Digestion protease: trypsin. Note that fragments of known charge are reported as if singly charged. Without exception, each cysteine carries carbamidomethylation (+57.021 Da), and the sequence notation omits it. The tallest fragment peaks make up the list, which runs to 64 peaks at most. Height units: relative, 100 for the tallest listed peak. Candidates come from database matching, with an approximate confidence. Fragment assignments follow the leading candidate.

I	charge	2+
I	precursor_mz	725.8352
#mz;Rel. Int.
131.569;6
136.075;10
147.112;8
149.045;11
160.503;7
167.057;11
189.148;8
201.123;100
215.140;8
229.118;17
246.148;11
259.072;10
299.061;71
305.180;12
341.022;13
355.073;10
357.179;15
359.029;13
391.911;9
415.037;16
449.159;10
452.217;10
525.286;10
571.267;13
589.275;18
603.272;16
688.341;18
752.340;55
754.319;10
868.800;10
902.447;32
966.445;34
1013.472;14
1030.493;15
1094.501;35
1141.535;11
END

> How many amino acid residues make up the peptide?
Its length is 12 residues.

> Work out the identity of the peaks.
- a2, 201.123
- y6, 752.340
- y9, 1094.501
- y8, 966.445
- y5, 589.275
- y6-64, 688.341
- b2, 229.118
- y10-17^2+, 603.272
- b3, 357.179
- y9-64, 1030.493
- y5-18, 571.267
- y3, 305.180
- y4, 452.217
- immonium Y, 136.075
- y1, 147.112

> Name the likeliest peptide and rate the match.
DLQQDVYHM[+15.9949]ASK, 99%

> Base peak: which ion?
The signal at m/z 201.123 is annotated a2: the first 2 residues (DL), charge 1+, minus CO.

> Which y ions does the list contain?
y1, y3, y4, y5, y6, y8 and y9.

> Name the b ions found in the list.
b2 and b3.

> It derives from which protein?
ATP-dependent 6-phosphofructokinase (LOC118270306, A0A2H1W9K4, Spodoptera frugiperda), residues 613 to 624 (shared; other genes: 1).